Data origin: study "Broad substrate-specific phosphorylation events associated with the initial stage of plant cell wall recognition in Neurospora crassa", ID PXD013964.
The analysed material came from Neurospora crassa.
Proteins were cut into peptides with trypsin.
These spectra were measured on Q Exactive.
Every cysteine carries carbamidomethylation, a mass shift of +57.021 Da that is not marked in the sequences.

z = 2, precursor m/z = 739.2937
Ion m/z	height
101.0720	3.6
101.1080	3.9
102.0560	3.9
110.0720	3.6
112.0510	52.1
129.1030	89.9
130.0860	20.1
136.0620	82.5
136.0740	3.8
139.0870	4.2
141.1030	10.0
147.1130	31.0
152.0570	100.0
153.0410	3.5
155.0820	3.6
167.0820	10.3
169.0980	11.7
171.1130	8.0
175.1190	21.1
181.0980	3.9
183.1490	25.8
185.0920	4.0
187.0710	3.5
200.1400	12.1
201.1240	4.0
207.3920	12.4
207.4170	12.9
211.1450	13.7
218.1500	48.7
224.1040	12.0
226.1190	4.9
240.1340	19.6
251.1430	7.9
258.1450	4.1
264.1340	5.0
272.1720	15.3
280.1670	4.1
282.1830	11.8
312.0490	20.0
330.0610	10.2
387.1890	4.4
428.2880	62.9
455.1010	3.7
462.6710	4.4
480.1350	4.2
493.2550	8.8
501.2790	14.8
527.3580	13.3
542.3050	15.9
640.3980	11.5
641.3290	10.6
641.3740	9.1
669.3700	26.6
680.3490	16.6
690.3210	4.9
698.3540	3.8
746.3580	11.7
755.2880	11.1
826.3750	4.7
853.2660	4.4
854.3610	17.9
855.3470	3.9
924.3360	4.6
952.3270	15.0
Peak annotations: 101.1080 (a1); 102.0560 (E immonium); 129.1030 (y1-H2O); 130.0860 (y1-NH3); 147.1130 (y1); 200.1400 (y2-H2O); 201.1240 (y2-NH3); 218.1500 (y2); 240.1340 (b2-H2O); 258.1450 (b2); 282.1830 (int. PIA); 387.1890 (b3); 428.2880 (y4); 527.3580 (y5); 853.2660 (b7-H3PO4); 952.3270 (b8-H3PO4)
Top candidate: KEES(ph)DS(ph)DVPIAK (99%)
Formula: C55H94N14O29P2
Precursor mass error: -3.9 ppm
Matched intensity: 34%
Bonds covered: 6 of 11
Source protein: DNA topoisomerase I (NCU09118, V5IQ16)
Protein positions: 206-217
Measured neutral mass: 1476.573 Da
Order taken from the database: K1-E2, S4-D7, P9-I10